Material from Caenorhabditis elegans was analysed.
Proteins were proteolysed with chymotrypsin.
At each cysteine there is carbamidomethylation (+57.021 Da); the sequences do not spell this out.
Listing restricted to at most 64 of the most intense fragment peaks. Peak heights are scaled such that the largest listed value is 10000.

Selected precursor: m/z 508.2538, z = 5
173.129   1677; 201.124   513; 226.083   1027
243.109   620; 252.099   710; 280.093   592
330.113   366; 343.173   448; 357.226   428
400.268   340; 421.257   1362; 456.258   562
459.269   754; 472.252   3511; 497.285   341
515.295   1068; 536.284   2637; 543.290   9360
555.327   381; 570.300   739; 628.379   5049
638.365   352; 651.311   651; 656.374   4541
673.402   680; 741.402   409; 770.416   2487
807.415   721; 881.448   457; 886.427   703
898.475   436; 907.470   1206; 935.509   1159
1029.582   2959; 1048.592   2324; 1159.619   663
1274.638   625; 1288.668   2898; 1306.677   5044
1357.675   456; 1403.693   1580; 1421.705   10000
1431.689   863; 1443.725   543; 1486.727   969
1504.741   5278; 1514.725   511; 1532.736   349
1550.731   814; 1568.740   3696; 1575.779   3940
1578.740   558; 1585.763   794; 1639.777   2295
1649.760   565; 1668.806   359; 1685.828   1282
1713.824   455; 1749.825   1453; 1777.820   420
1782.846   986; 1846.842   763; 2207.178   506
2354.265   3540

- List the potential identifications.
  * TVRDALNQAM(ox)DEEIKRDDRVF (prob. 99%)

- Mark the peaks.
  * 1421.705 = y11
* 543.290 = b5
* 1504.741 = y12-CH4SO
* 628.379 = a6
* 1306.677 = y10
* 656.374 = b6
* 1575.779 = y13-CH4SO
* 1568.740 = y12
* 472.252 = b4
* 1288.668 = y10-H2O
* 536.284 = y4
* 770.416 = b7
* 1048.592 = y8
* 1639.777 = y13
* 173.129 = a2
* 1403.693 = y11-H2O
* 1749.825 = y14-H2O
* 421.257 = y3
* 935.509 = y7
* 515.295 = a5
* 1550.731 = y12-H2O
* 807.415 = y6
* 1159.619 = y9-H2O
* 651.311 = y5
* 243.109 = internal-NQ
* 456.258 = internal-RDAL
* 201.124 = b2
* 881.448 = b8-NH3
* 1713.824 = b15-NH3
* 343.173 = internal-RDA
* 898.475 = b8
* 357.226 = b3
* 638.365 = b6-H2O

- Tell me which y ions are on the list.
  y3, y4, y5, y6, y7, y8, y10, y11, y12 and y13.

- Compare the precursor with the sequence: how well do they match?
  The computed m/z is 508.2541; the error is therefore -0.5 ppm.

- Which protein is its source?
  Pyruvate dehydrogenase E1 component subunit beta, mitochondrial (pdhb-1, O44451), residues 26 to 46.